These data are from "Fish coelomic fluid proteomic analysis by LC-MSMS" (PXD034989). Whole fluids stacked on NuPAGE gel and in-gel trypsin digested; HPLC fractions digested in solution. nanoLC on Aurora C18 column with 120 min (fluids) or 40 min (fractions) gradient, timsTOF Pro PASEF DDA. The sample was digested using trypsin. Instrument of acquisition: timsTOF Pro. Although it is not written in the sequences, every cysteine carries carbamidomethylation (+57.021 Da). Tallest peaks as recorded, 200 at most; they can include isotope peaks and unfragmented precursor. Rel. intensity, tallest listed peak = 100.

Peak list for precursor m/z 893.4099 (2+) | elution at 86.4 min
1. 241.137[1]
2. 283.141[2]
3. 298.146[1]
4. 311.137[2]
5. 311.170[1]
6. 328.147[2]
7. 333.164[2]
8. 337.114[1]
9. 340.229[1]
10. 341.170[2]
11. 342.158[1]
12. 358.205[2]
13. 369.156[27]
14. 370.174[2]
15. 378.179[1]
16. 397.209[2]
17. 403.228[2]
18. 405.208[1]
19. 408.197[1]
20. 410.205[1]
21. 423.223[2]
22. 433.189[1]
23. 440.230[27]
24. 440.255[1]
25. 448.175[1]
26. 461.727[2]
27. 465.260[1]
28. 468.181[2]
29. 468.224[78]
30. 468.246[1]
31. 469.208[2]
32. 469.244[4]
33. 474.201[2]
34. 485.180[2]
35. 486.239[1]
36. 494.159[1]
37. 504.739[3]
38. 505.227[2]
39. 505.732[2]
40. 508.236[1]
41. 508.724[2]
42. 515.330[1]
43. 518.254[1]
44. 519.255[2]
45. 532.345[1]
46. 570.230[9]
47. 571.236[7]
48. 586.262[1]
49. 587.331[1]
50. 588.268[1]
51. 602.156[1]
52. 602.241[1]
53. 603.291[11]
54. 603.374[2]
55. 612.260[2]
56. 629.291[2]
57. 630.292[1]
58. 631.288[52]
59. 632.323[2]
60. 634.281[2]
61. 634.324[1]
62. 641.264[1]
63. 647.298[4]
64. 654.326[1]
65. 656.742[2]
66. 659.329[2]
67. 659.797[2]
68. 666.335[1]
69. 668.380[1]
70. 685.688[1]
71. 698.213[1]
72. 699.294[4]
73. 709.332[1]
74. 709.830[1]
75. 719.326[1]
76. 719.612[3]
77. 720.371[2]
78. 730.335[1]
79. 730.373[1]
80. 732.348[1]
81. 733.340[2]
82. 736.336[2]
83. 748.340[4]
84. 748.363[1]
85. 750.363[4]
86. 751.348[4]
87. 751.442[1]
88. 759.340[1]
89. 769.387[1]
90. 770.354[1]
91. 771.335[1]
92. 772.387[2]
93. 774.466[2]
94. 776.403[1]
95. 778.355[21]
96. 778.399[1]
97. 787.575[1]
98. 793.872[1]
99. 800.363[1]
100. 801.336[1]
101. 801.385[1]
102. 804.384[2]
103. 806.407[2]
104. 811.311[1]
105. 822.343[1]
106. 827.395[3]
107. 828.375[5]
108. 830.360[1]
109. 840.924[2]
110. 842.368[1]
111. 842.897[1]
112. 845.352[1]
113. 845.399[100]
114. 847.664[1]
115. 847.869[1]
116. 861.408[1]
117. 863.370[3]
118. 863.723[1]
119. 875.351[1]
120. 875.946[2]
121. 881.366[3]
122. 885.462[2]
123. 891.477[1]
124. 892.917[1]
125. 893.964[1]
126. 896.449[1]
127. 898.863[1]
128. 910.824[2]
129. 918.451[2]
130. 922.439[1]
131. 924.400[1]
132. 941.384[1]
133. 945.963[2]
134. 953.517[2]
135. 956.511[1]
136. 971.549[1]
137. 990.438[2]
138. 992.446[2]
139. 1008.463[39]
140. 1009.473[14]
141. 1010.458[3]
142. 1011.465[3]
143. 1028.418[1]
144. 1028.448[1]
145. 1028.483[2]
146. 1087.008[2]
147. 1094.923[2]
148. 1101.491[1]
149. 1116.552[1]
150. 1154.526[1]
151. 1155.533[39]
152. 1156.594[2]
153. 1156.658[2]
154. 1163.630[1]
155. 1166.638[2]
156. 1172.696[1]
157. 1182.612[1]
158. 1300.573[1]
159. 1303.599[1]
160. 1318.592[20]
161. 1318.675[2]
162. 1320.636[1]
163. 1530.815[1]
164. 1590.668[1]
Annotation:
mz,ion
283.141,int(YF-CO)
311.137,int(YF)
369.156,b3
403.228,y3
410.205,int(VYF)
440.230,a4
468.224,b4
474.201,int(YFY)
504.739,y8(2+)
518.254,y4
571.236,int(PTEDQ)
603.291,a5
629.291,y5-H2O
630.292,y5-H2O iso1
631.288,b5
647.298,y5
659.797,y10(2+)
699.294,int(PTEDQQ)
709.332,y11(2+)
709.830,y11(2+) iso1
730.335,y6-H2O
748.340,y6
750.363,a6
778.355,b6
793.872,y12-NH3(2+)
827.395,y7-H2O
828.375,y7-NH3
845.399,y7
924.400,b7-NH3
990.438,y8-H2O
1008.463,y8
1009.473,y8 iso1
1155.533,y9
1300.573,y10-H2O
1318.592,y10
Leading candidate: [-17.0265]-QAWVYFYPTEDQQK (prob. 0.99)
Monoisotopic mass: 1784.8046 Da
Error: +0.4 ppm
Matched intensity: 72%
Cleavages seen: 9 of 13
Precursor neutral mass: 1784.805 Da